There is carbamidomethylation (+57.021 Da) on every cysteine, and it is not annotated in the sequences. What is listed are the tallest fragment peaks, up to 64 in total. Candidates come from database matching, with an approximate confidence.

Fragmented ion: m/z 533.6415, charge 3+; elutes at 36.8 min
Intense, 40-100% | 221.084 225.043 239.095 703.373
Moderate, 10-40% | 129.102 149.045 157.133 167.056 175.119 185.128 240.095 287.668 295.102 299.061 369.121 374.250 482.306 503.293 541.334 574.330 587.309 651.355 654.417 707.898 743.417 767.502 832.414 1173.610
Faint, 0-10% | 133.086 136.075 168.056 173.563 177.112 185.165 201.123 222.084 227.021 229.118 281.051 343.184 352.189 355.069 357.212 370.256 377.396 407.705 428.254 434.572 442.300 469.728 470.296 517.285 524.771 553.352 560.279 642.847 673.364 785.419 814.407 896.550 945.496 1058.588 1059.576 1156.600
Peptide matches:
#1 IAIKDLLEEAEAKR, high, 99%
Mods: none; Elemental formula: C70H123N19O23; Error: -0.8 ppm; Intensity explained: 45%; Neutral mass: 1597.903 Da; Order not fixed by the main ion series: A12-K13
Assigned peaks:
m/z 175.119: y1
m/z 374.250: y3
m/z 503.293: y4
m/z 574.330: y5
m/z 287.668: y5^2
m/z 703.373: y6
m/z 352.189: y6^2
m/z 832.414: y7
m/z 945.496: y8
m/z 1058.588: y9
m/z 1173.610: y10
m/z 587.309: y10^2
m/z 651.355: y11^2
m/z 434.572: y11^3
m/z 707.898: y12^2
m/z 743.417: y13^2
m/z 185.128: b2
m/z 541.334: b5
m/z 654.417: b6
m/z 767.502: b7
m/z 896.550: b8
m/z 343.184: y6-18^2
m/z 814.407: y7-18
m/z 407.705: y7-18^2
m/z 642.847: y11-17^2
m/z 157.133: a2
m/z 201.123: internal DL-28
m/z 229.118: internal DL
m/z 357.212: internal IKD
m/z 470.296: internal IKDL

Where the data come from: Proteolysis was carried out with trypsin. Spectrometer: Orbitrap Fusion.